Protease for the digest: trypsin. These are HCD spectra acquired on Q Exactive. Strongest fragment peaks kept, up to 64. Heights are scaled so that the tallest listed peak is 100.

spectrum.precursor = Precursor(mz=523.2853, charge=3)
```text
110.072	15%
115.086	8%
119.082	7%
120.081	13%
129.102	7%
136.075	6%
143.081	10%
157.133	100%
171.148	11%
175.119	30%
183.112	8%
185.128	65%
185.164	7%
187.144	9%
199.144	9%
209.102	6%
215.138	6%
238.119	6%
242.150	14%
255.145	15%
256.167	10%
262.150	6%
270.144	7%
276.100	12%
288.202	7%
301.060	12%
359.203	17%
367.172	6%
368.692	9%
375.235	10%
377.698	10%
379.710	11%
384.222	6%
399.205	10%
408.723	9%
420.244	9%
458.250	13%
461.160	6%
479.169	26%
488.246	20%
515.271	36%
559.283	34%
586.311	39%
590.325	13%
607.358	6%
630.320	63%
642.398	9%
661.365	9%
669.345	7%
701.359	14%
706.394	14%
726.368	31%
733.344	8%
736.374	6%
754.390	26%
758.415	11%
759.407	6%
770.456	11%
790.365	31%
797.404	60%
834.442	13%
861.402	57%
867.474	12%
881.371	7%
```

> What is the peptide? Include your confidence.
VVLHASM[Oxidation]LAAAESPR
Conf.: strong, 90%
Could also be: none close

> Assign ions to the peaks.
y6+ 630.320
y5+ 559.283
y14-NH3++ 726.368
y1+ 175.119
b7+ 754.390
y4+ 488.246
y3+ 359.203
Imm-H 110.072
y2-NH3+ 255.145
y7+ 701.359
b8+ 867.474
a2+ 171.148
internal LAA 256.167
b7++ 377.698
b2+ 199.144
b7-H2O++ 368.692
b6+ 607.358
b7-H2O+ 736.374

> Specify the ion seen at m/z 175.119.
mz=175.119; ion=y1+; description=the last residue (R), charge 1+

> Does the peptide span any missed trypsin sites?
The peptide contains none.